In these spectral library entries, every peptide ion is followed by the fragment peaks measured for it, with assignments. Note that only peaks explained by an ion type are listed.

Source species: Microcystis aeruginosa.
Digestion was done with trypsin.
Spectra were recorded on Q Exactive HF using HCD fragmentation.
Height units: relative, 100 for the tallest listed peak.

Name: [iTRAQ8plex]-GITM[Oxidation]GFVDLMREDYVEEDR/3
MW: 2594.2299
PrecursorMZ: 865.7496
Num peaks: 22
102.055 9 imm. E
104.053 20 imm. M
112.087 9 imm. R-NH3
136.075 14 imm. Y
158.092 12 y1-NH3
175.118 100 y1
273.118 10 y2-NH3
290.145 49 y2
362.230 51 b1
419.187 20 y3
447.318 17 a2
475.313 20 b2
576.360 8 b3
647.297 6 y5
727.829 43 y11++
810.359 37 y6
844.413 35 prec-CH4SO+++
863.489 5 b6-CH4SO
925.380 6 y7
936.924 6 y15++
1054.427 8 y8
1077.581 10 b8-CH4SO
ID confidence: confident

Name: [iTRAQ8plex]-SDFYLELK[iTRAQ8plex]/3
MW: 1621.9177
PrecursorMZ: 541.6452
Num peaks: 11
102.055 13 imm. E
136.076 100 imm. Y
305.209 21 intact tag
451.315 84 y1
507.269 37 b2
564.400 16 y2
626.348 8 a3
654.341 49 b3
693.442 6 y3
789.404 9 a4
817.399 19 b4
ID confidence: confident

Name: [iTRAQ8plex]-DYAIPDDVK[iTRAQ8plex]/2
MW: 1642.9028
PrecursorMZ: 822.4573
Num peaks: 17
305.208 17 intact tag
328.114 13 int. PDD
420.236 100 b1
427.183 5 int. PDDV
451.315 44 y1
550.383 29 y2
555.304 13 a2
583.299 37 b2
626.342 14 a3
636.326 3 b3-H2O
654.336 99 b3
665.409 11 y3
739.425 15 a4
767.420 43 b4
877.489 31 y5
1094.519 8 b7
1224.670 3 y8
ID confidence: confident

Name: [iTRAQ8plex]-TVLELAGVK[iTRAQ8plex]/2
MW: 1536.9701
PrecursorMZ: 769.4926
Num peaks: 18
102.055 12 imm. E
305.209 43 intact tag
406.259 46 b1
451.316 100 y1
452.272 21 y6-NH3++
477.331 11 a2
487.318 24 b2-H2O
505.328 43 b2
550.385 11 y2
607.407 27 y3
618.412 31 b3
678.443 20 y4
729.442 8 b4-H2O
747.453 50 b4
791.533 9 y5
860.538 24 b5
920.568 10 y6
988.593 18 b7
ID confidence: confident

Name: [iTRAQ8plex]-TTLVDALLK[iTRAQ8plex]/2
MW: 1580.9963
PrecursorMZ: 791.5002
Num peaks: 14
305.209 33 intact tag
406.256 26 b1
451.315 100 y1
489.291 13 b2-H2O
507.303 23 b2
564.396 20 y2
592.390 11 a3
602.376 12 b3-H2O
620.390 33 b3
719.452 23 b4
748.518 20 y4
834.484 34 b5
905.518 34 b6
1018.603 19 b7
ID confidence: confident

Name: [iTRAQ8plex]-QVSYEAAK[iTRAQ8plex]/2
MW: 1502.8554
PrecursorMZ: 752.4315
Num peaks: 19
136.076 8 imm. Y
305.209 25 intact tag
405.272 14 a1
433.268 100 b1
451.316 41 y1
504.343 11 a2
522.351 16 y2
532.337 31 b2
593.389 18 y3
601.359 11 b3-H2O
619.368 15 b3
722.436 8 y4
764.417 6 b4-H2O
782.434 8 b4
911.470 17 b5
972.526 12 y6
982.509 17 b6
1053.551 11 b7
1071.585 10 y7
ID confidence: confident